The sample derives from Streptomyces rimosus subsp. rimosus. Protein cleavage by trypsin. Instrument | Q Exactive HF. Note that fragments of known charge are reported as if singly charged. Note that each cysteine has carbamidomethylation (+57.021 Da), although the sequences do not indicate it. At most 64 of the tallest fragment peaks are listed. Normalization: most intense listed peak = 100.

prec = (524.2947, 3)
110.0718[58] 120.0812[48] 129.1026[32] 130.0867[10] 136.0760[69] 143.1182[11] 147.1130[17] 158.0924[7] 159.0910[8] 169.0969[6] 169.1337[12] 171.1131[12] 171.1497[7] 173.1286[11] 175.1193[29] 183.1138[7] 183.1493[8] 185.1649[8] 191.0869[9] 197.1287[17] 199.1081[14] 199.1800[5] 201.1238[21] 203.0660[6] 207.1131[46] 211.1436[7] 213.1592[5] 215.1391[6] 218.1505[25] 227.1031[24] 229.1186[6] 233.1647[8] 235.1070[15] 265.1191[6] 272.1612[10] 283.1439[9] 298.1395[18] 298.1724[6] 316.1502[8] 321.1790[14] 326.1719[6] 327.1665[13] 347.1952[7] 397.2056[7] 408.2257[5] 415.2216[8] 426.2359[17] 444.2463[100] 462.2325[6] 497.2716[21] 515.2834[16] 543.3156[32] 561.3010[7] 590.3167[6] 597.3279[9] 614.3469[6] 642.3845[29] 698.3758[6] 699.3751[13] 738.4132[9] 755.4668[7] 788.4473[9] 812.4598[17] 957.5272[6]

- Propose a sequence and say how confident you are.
  1. SGVTVAVSDIVVPEAK (confidence 0.99)

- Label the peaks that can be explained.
  b5 (444.2463) | y1-H2O (129.1026) | y5 (543.3156) | y6 (642.3845) | y2 (218.1505) | y2-NH3 (201.1238) | b6-H2O (497.2716) | int(PEA) (298.1395) | b5-H2O (426.2359) | y1 (147.1130) | b6 (515.2834) | b4-H2O (327.1665) | y1-NH3 (130.0867) | y5++ (272.1612) | int(SDI) (316.1502) | int(VSDI) (415.2216) | y3 (347.1952) | y7 (755.4668) | y9 (957.5272) | int(VPE) (326.1719) | b7 (614.3469)

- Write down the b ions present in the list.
  b5, b6 and b7.

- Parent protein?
  DNA-directed RNA polymerase subunit beta' (rpoC, A0ABY3Z3N9), residues 722 to 737.

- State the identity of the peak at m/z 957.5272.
  The signal at m/z 957.5272 is annotated y9: the last 9 residues (SDIVVPEAK), charge 1+.